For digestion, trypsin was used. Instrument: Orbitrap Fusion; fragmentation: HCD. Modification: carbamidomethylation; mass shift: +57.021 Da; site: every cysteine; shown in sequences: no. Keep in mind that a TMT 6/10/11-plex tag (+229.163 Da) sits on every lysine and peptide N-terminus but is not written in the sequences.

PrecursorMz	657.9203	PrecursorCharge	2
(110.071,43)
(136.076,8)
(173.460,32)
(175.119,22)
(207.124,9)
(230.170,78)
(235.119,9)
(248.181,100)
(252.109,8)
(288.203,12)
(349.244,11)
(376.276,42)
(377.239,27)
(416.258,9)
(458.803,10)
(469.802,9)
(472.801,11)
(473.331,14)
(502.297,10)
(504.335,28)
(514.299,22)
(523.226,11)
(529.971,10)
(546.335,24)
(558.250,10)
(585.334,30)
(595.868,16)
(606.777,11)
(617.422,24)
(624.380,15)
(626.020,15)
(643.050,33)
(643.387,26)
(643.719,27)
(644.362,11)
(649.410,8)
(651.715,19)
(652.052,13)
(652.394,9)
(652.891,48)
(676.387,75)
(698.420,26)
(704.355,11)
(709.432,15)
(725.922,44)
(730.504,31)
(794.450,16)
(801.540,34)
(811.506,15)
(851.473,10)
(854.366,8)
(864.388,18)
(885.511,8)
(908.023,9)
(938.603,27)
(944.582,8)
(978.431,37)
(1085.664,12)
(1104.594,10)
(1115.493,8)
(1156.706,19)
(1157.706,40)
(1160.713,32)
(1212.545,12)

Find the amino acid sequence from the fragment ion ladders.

Precursor at m/z 657.9203 and 2+, hence neutral mass 1313.826 Da.

y series read C-terminus first; origin at water plus a proton (19.018):
y1 376.276: +357.258 = K(+229.16)
y2 504.335: +128.059 = Q
y3 617.422: +113.087 = L/I
y4 730.504: +113.082 = L/I
y5 801.540: +71.036 = A
y6 938.603: +137.063 = H
Between the last y ion and the whole peptide (MH+): 376.23 = F with the terminal +229.16

b ions: N-terminus first, starting mass one proton (1.007):
b1 377.239: +376.232 = F with the terminal +229.16
b2 514.299: +137.060 = H
b3 585.334: +71.035 = A
b4 698.420: +113.086 = L/I
b5 811.506: +113.086 = L/I
Difference between MH+ less water and the last b ion: 485.32 = a gap that may be K(+229.16) + Q (this step gives no order)

The peptide matched here is FHALIQK; its mass is calculated as 1313.823 Da. Caveat: nothing in these steps tells L from I.

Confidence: 0.99
Fragment annotation:
110.071 → immonium H
230.170 → whole tag
349.244 → a1
376.276 → y1
377.239 → b1
469.802 → y6++
504.335 → y2
514.299 → b2
585.334 → b3
617.422 → y3
649.410 → parent-NH3++
698.420 → b4
730.504 → y4
801.540 → y5
811.506 → b5
938.603 → y6